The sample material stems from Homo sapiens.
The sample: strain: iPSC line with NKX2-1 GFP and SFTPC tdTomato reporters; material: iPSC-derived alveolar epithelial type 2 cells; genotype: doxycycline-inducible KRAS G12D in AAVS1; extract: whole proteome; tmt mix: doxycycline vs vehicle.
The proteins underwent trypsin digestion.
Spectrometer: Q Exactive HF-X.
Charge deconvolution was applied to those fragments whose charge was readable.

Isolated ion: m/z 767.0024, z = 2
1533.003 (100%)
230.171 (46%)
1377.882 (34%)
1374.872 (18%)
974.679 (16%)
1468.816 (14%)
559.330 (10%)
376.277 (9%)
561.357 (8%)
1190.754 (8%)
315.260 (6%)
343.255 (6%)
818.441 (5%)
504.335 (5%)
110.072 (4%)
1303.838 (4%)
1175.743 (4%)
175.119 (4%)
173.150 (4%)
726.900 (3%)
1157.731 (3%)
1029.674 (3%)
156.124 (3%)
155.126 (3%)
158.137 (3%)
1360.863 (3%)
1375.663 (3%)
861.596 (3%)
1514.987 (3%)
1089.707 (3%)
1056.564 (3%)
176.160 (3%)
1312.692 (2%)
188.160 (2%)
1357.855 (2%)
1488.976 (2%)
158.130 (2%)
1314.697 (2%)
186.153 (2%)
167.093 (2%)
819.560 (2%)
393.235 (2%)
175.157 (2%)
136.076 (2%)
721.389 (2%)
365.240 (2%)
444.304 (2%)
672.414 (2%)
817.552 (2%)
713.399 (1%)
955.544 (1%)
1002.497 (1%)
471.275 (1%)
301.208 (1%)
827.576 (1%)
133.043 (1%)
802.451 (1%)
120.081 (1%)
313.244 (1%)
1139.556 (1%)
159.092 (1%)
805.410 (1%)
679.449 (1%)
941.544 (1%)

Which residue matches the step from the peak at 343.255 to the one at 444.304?
Gap 101.049: threonine (T), residue mass 101.048.

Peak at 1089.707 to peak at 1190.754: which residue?
The difference is 101.047, which corresponds to threonine (T), residue mass 101.048.

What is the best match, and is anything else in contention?
[+229.1629]-ITDLK[+229.1629]QK[+229.1629]
Confidence in the match: 0.99

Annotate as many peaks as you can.
230.171 [whole tag], 315.260 [a1], 343.255 [b1], 376.277 [y1], 444.304 [b2], 504.335 [y2], 559.330 [b3], 672.414 [b4], 861.596 [y3], 974.679 [y4], 1029.674 [b5], 1089.707 [y5], 1157.731 [b6], 1190.754 [y6], 1533.003 [p]

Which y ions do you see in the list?
y1, y2, y3, y4, y5 and y6.

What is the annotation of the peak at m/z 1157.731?
Ion: b6. m/z: 1157.731. Corresponds to the first 6 residues (ITDLKQ), charge 1+.

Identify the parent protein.
General transcription factor II-I (GTF2I, P78347), residues 730 to 736.

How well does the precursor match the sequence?
Theoretical m/z 767.0026; mass error -0.2 ppm.